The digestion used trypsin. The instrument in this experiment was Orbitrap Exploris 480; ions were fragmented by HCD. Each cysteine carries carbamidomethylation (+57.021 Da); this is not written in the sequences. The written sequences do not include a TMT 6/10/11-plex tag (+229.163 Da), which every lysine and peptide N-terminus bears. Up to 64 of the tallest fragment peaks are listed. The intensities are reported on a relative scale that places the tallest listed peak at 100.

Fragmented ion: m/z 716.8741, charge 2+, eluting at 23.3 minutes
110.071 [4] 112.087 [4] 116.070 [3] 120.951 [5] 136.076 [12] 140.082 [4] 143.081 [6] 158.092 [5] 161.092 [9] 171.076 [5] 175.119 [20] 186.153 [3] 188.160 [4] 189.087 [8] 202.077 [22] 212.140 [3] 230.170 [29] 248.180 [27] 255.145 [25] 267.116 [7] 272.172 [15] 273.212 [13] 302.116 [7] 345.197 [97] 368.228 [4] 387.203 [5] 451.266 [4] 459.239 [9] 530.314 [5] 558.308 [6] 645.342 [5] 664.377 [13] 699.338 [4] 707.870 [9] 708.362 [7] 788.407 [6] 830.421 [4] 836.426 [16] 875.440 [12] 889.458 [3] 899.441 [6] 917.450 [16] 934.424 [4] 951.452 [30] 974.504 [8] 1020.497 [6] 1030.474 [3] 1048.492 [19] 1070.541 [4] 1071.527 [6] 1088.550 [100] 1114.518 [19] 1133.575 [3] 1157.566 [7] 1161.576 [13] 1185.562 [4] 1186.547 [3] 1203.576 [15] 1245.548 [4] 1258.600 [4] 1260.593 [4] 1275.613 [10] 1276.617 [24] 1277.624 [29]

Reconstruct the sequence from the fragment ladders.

Neutral precursor mass: 1431.734 Da, from m/z 716.8741 at charge 2+.

y series, C-terminal residue first, counted from water plus a proton (19.018):
y1 175.119: +156.101 = R
y2 272.172: +97.053 = P
y? 788.407: +516.235 = an open gap
y? 875.440: +87.033 = S
y? 974.504: +99.064 = V
y? 1088.550: +114.046 = N
Gap between the last y ion and the whole peptide (MH+): 344.19 = possibly D, after taking off the terminal +229.16

Stepping through the b ions from the N-terminus, beginning from a proton (1.007):
b1 345.197: +344.190 = possibly D, after taking off the terminal +229.16
b2 459.239: +114.042 = N
b3 558.308: +99.069 = V
b4 645.342: +87.034 = S
b? 830.421: +185.079 = a gap consistent with A + N, or G + Q
b? 917.450: +87.029 = S
b? 1048.492: +131.042 = M
b? 1161.576: +113.084 = L/I
Mass difference, last b ion to MH+ minus H2O: 253.15 = a gap consistent with P + R

Result: [344.190]NVS[185.079]SMLPR, incomplete where a mass is shown. Any L could be I.

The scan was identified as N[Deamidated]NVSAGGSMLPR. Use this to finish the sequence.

[TMT6plex]-N[Deamidated] accounts for the 344.190 gap (calc. 344.190).
AGG accounts for the 185.079 gap (calc. 185.080).
Peptide mass: 1431.734 Da (calculated).

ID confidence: 99%
Fragment matches: 112.087 imm. R-17, 158.092 y1-17, 175.119 y1, 230.170 intact tag, 255.145 y2-17, 272.172 y2, 345.197 b1, 368.228 y3-17, 459.239 b2, 530.314 a3, 558.308 b3, 645.342 b4, 707.870 precursor-18^2, 708.362 precursor-17^2, 788.407 y8, 830.421 b7, 875.440 y9, 889.458 a8, 899.441 b8-18, 917.450 b8, 974.504 y10, 1020.497 a9, 1030.474 b9-18, 1048.492 b9, 1070.541 y11-18, 1071.527 y11-17, 1088.550 y11, 1133.575 a10, 1161.576 b10